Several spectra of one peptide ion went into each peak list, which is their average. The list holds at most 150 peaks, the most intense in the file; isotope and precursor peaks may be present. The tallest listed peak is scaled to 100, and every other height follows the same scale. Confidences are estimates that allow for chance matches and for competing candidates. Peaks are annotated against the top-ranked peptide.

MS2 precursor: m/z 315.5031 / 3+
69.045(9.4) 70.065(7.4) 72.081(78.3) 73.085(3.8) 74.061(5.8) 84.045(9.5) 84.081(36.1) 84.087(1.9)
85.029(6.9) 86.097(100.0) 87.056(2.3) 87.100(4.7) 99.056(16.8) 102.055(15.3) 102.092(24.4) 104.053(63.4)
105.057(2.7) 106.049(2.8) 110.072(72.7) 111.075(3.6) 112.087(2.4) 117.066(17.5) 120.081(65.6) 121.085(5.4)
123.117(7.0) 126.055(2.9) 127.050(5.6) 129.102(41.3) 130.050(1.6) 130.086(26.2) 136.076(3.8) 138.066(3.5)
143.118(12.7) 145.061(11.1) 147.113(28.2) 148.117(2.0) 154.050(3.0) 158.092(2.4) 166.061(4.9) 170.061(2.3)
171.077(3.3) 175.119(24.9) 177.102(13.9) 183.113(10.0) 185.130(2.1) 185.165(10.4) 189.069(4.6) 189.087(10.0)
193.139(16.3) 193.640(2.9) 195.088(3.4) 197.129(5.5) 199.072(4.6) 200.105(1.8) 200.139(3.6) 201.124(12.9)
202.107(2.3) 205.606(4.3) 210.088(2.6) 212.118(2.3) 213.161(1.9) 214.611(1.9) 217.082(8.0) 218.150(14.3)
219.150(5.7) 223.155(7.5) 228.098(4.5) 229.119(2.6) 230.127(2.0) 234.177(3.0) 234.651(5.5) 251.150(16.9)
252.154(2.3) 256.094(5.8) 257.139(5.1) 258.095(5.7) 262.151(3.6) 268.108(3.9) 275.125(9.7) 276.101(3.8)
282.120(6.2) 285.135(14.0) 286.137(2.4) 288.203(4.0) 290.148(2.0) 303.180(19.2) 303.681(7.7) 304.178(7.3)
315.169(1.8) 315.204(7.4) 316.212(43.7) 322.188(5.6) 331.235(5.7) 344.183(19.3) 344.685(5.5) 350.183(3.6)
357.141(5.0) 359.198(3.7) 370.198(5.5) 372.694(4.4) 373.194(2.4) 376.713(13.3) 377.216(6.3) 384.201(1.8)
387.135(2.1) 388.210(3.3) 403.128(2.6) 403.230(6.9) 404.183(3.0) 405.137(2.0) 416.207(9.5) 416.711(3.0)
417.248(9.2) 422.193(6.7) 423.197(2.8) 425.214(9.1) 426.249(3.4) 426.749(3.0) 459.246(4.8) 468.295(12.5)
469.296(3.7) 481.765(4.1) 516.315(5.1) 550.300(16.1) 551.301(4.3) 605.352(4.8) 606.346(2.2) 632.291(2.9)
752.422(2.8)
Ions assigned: y1 (175.119) | y2 (290.148) | y3 (403.230) | y4 (550.300) | y5 2+ (344.183) | y6 2+ (372.694) | y7 2+ (416.207) | b2 (201.124) | y1-NH3 (158.092) | b2-H2O (183.113) | int. SGH (282.120) | Imm-L/I (86.097) | Imm-H (110.072) | Imm-R-NH3 (112.087) | Imm-F (120.081) | Imm-L/I iso1 (87.100) | Imm-H iso1 (111.075) | Imm-F iso1 (121.085) | y5 2+ iso1 (344.685) | y6 2+ iso1 (373.194) | y7 2+ iso1 (416.711) | y4 iso1 (551.301)
Assignment: LSGHFLDR, very high, 99%
PTMs: none; Molecular formula: C42H65N13O12; Monoisotopic mass: 943.4876 Da; Share of listed intensity explained: 30%; From protein: Glutathione/L-cysteine transport system ATP-binding/permease protein CydD (cydD, P29018); Position in protein: 201-208

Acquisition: The origin of the sample is Escherichia coli. Fragmentation: HCD.